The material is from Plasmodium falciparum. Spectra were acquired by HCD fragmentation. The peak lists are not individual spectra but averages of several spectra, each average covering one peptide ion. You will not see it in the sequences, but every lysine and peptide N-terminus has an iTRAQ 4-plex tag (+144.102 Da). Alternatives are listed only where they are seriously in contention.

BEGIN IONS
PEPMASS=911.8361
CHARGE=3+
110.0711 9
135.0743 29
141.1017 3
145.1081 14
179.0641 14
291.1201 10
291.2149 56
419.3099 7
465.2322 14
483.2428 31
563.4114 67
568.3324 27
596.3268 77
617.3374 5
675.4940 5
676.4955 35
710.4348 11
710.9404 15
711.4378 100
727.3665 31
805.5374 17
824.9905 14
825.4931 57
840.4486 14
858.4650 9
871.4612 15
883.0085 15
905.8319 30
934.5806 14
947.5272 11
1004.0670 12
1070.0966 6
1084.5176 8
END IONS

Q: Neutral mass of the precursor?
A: The expression (m/z − 1.00728) × 3 evaluates to 2732.486 Da.

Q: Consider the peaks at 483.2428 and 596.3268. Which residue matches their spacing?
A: The observed gap, 113.0840, agrees with the residue mass of leucine or isoleucine (L/I), 113.0841.

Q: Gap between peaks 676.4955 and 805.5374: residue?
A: The gap is 129.0419, which matches glutamate (E), residue mass 129.0426.

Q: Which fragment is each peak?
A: 291.2149 = y1 +K, 563.4114 = y2 +K, 676.4955 = y3 +I, 805.5374 = y4 +E, 934.5806 = y5 +E, 711.4378 = y8++ +KSQ, 825.4931 = y10++ +LD, 883.0085 = y11++ +D, 947.5272 = y12++ +E, 1004.0670 = y13++ +L, 483.2428 = b3 +HSN, 596.3268 = b4 +L, 727.3665 = b5 +M, 840.4486 = b6 +L, 1084.5176 = b8 +ED, 465.2322 = b3-H2O, 568.3324 = a4, 905.8319 = p-H2O+++, 617.3374 = internal-KSQE, 110.0711 = Imm-H, 145.1081 = intact tag

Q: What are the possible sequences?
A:
1) HSNLMLEDLDKSQEEIKK	99%

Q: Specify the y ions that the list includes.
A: y1, y2, y3, y4, y5, y8, y10, y11, y12 and y13.